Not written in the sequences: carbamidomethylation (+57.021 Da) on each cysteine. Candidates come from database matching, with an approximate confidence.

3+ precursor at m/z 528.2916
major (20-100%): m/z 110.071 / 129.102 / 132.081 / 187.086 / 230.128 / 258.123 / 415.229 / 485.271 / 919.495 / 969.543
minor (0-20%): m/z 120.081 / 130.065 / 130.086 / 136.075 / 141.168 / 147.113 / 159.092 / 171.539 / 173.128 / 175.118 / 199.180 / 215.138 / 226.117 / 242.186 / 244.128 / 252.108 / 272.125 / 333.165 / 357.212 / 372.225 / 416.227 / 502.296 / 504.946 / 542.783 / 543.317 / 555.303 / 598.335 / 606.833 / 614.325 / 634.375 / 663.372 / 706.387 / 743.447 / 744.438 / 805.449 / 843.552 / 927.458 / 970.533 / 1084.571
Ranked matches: {"AWLKDPESIKPGNK": "99%"}
Protein's organism: Bacillus atrophaeus
Order not shown by the fragments: A1-W2, P6-E7, P11-N13
Assigned peaks: [(129.102, "y1-H2O"), (130.086, "y1-NH3"), (147.113, "y1"), (159.092, "Imm-W"), (230.128, "a2"), (242.186, "int. LK"), (244.128, "y2-NH3"), (258.123, "b2"), (357.212, "int. LKD"), (372.225, "y7²⁺"), (415.229, "y4"), (485.271, "y9²⁺"), (542.783, "y10²⁺"), (543.317, "y5"), (606.833, "y11²⁺"), (614.325, "b5"), (663.372, "y12²⁺"), (743.447, "y7"), (927.458, "b8"), (969.543, "y9"), (1084.571, "y10")]

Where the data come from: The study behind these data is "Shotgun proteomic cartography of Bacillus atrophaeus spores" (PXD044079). Organism(s): Bacillus atrophaeus ATCC 9372. Enzyme: trypsin. Instrument | Q Exactive HF.